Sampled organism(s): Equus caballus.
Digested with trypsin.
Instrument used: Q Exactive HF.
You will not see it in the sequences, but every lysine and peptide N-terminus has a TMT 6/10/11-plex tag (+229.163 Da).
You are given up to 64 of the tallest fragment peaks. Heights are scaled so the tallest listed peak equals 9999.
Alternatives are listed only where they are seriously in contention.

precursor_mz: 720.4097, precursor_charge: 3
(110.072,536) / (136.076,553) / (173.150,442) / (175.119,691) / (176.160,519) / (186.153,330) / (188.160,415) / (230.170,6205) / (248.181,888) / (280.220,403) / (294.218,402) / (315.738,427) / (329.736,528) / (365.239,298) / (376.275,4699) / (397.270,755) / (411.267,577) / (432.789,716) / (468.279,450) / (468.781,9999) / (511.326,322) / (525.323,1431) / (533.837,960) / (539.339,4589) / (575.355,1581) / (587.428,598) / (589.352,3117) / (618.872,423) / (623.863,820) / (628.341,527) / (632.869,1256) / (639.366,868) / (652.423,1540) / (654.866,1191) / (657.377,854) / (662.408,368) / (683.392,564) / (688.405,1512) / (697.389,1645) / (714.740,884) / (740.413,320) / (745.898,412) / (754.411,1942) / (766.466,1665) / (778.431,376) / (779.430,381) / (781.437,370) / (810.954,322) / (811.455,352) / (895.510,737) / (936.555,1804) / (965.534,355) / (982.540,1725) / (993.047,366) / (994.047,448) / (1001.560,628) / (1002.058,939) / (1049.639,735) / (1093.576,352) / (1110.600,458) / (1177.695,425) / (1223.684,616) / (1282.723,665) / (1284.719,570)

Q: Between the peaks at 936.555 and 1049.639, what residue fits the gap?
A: Spacing 113.084 -> leucine or isoleucine (L/I), residue mass 113.084.

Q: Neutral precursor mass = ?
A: First m/z − 1.00728, then × 3: 2158.207 Da.

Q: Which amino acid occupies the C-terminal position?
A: That is lysine (K).

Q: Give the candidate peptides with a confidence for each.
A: KAYDLQSENLYK
Match confidence: high
Close rivals: none close

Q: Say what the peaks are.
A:
| m/z | ion |
|---|---|
| 376.275 | y1 |
| 539.339 | y2 |
| 652.423 | y3 |
| 766.466 | y4 |
| 895.510 | y5 |
| 982.540 | y6 |
| 1110.600 | y7 |
| 1223.684 | y8 |
| 587.428 | b1 |
| 294.218 | b1²⁺ |
| 329.736 | b2²⁺ |
| 411.267 | b3²⁺ |
| 936.555 | b4 |
| 468.781 | b4²⁺ |
| 1049.639 | b5 |
| 525.323 | b5²⁺ |
| 1177.695 | b6 |
| 589.352 | b6²⁺ |
| 632.869 | b7²⁺ |
| 697.389 | b8²⁺ |
| 754.411 | b9²⁺ |
| 810.954 | b10²⁺ |
| 1093.576 | y7-NH3 |
| 623.863 | b7-H2O²⁺ |
| 745.898 | b9-NH3²⁺ |
| 714.740 | p-NH3³⁺ |
| 136.076 | imm(Y) |
| 230.170 | tag ion |
| 811.455 | b10²⁺ M+1 |

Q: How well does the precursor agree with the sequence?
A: The computed m/z is 720.4154; the error is therefore -7.9 ppm.

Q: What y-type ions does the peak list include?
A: y1, y2, y3, y4, y5, y6, y7 and y8.